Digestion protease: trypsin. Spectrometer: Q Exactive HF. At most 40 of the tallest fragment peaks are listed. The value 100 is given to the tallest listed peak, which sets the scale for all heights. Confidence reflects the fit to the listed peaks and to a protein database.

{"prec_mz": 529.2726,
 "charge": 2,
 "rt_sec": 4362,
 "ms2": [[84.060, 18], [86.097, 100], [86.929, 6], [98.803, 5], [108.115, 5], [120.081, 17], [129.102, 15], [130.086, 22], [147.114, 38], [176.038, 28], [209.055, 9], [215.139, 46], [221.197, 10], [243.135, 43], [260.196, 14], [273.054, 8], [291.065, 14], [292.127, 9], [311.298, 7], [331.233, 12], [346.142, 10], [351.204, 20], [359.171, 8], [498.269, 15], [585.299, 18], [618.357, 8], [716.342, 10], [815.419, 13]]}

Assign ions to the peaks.
147.114 -> y1 +K, 351.204 -> y3 +GF, 498.269 -> y4 +F, 585.299 -> y5 +S, 716.342 -> y6 +M, 815.419 -> y7 +V, 243.135 -> b2 +IE, 129.102 -> y1-H2O, 130.086 -> y1-NH3, 215.139 -> a2, 86.097 -> immonium L/I, 120.081 -> immonium F

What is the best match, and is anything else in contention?
  IEVMSFGFK (prob. 99%)

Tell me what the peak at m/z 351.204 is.
The ion at m/z 351.204 is y3, corresponding to the last 3 residues (GFK), charge 1+.

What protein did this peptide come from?
Nucleotide-binding protein SPD_1396 (SPD_1396, Q04JI2, Streptococcus pneumoniae), residues 170 to 178.

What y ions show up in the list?
y1, y3, y4, y5, y6 and y7.